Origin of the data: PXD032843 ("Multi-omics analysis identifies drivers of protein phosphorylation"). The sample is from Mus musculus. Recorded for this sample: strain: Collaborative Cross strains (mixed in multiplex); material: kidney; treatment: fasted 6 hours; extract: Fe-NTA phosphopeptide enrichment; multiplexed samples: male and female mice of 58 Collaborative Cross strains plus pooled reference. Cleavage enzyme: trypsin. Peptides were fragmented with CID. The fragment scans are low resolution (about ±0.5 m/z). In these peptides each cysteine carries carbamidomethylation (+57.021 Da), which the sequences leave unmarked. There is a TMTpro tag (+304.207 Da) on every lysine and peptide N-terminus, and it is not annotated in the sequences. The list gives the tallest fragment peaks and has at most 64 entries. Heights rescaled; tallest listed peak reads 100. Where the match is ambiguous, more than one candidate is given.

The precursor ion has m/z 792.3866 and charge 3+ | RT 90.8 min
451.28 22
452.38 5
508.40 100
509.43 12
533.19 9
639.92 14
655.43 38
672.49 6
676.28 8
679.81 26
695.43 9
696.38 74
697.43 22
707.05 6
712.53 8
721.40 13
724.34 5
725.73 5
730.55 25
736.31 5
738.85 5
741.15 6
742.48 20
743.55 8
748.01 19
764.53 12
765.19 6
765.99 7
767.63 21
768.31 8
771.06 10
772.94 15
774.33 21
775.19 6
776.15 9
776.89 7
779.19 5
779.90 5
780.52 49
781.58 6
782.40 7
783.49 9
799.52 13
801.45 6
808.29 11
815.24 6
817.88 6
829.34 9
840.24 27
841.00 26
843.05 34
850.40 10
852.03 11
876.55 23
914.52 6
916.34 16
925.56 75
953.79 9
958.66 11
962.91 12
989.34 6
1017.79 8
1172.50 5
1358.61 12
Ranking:
  DLYPS[Phospho]PDWTSSSFGK	0.98
Mods: phosphorylation on S5
Monoisotopic mass: 2374.1379 Da
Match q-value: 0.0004
Organism: Mus musculus
Order not shown by the fragments: D1-L2, P4-D7
Fragment annotation:
451.28 22 y1
452.38 5 y1 isotope
508.40 100 y2
509.43 12 unassigned
533.19 9 b2
639.92 14 unassigned
655.43 38 y3
672.49 6 unassigned
676.28 8 unassigned
679.81 26 b8 2+
695.43 9 unassigned
696.38 74 b3
697.43 22 b3 isotope
707.05 6 unassigned
712.53 8 unassigned
721.40 13 b9-H2O 2+
724.34 5 unassigned
725.73 5 unassigned
730.55 25 b9 2+
736.31 5 unassigned
738.85 5 unassigned
741.15 6 unassigned
742.48 20 y4
743.55 8 y4 isotope
748.01 19 unassigned
764.53 12 unassigned
765.19 6 unassigned
765.99 7 unassigned
767.63 21 unassigned
768.31 8 b11-H3PO4 2+
771.06 10 unassigned
772.94 15 unassigned
774.33 21 b10 2+
775.19 6 unassigned
776.15 9 unassigned
776.89 7 unassigned
779.19 5 unassigned
779.90 5 unassigned
780.52 49 unassigned
781.58 6 unassigned
782.40 7 unassigned
783.49 9 unassigned
799.52 13 unassigned
801.45 6 unassigned
808.29 11 unassigned
815.24 6 unassigned
817.88 6 unassigned
829.34 9 y5
840.24 27 y12 2+
841.00 26 unassigned
843.05 34 unassigned
850.40 10 unassigned
852.03 11 b12-H2O 2+
876.55 23 unassigned
914.52 6 unassigned
916.34 16 unassigned
925.56 75 b13-H2O 2+
953.79 9 unassigned
958.66 11 unassigned
962.91 12 b14 2+
989.34 6 unassigned
1017.79 8 unassigned
1172.50 5 b7
1358.61 12 b8